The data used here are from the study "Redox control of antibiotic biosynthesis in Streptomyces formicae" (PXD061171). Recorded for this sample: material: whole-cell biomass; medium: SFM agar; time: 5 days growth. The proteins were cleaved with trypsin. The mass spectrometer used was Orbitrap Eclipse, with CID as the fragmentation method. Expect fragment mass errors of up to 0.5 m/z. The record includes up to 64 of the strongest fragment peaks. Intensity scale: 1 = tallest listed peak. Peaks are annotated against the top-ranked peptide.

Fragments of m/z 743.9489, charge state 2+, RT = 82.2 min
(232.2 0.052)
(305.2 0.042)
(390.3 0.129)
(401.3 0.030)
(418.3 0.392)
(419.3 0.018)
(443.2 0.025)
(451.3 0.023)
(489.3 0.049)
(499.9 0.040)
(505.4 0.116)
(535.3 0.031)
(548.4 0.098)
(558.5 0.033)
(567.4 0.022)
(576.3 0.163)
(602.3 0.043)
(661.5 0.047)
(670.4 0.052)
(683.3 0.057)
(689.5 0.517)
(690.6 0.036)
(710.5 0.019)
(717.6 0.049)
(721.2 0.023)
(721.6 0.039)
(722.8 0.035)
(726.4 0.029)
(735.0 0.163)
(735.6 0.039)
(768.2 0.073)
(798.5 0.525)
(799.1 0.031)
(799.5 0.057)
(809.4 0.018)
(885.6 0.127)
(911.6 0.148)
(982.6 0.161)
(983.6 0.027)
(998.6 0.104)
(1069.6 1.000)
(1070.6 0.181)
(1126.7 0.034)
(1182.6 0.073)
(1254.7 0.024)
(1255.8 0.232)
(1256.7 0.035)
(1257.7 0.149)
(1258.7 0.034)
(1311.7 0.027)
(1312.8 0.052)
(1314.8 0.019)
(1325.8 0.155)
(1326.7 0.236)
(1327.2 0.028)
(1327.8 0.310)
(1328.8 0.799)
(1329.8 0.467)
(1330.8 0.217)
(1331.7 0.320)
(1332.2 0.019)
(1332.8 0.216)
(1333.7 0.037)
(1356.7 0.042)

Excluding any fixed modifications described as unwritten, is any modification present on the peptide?
Yes, it carries a TMTpro tag on the N-terminus.

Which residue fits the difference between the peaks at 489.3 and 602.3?
The observed gap, 113.0, agrees with the residue mass of leucine or isoleucine (L/I), 113.1.

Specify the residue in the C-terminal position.
R, arginine.

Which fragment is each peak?
y2	232.2
y5	489.3
y6	602.3
y8	798.5
y9	911.6
y10	982.6
y11	1069.6
y11++	535.3
b1	418.3
b2	505.4
b3	576.3
b4	689.5
b6	885.6
b7	998.6
b9	1126.7
b10	1255.8
b11	1312.8
y4-NH3	401.3
y7-H2O	683.3
b3-H2O	558.5
a1	390.3
a3	548.4
a4	661.5
precursor-H2O++	735.0
b1 isotope	419.3
b4 isotope	690.6
y10 isotope	983.6
y11 isotope	1070.6
b10 isotope	1256.7

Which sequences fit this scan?
(tmtpro)-ISALPVLAGEGR - confident

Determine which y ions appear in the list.
y2, y5, y6, y8, y9, y10 and y11.